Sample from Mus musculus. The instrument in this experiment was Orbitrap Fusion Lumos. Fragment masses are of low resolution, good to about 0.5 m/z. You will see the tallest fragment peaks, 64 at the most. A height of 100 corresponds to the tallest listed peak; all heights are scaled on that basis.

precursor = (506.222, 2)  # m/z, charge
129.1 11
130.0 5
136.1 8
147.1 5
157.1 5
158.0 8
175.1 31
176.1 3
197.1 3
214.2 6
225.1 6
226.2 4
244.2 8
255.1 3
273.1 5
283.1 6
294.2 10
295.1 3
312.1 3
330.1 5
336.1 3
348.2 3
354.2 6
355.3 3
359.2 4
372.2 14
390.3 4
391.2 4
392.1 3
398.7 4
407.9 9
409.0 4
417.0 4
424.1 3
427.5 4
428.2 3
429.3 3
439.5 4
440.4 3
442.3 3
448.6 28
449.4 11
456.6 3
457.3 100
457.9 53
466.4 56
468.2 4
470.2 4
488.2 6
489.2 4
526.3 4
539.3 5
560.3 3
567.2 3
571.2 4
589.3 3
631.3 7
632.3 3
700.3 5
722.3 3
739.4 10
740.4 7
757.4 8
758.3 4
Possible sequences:
#1 RGS[+79.9663]AGGVGDR: confident
Modifications: phosphorylation on S3
Molecular formula: C35H63N16O17P
Bonds covered: 5 of 9
Protein match: Protein TMED8 (Tmed8, Q3UHI4)
Order not shown by the fragments: R1-G2, G5-G8
Peak labels:
ion	m/z
precursor-H3PO4++	457.3
y1	175.1
a1	129.1
b9-H3PO4	739.4
y9-H3PO4	757.4
y7	631.3
b3-H3PO4	283.1
b4-H3PO4	354.2
b2	214.2
y8-H3PO4	700.3
y3-NH3	330.1
y2-NH3	273.1
y1-H2O	157.1
b6-H3PO4	468.2
y9-H3PO4 iso1	758.3
y6	560.3
b2-NH3	197.1
b7-H3PO4	567.2
b8	722.3
a4	424.1
y7 iso1	632.3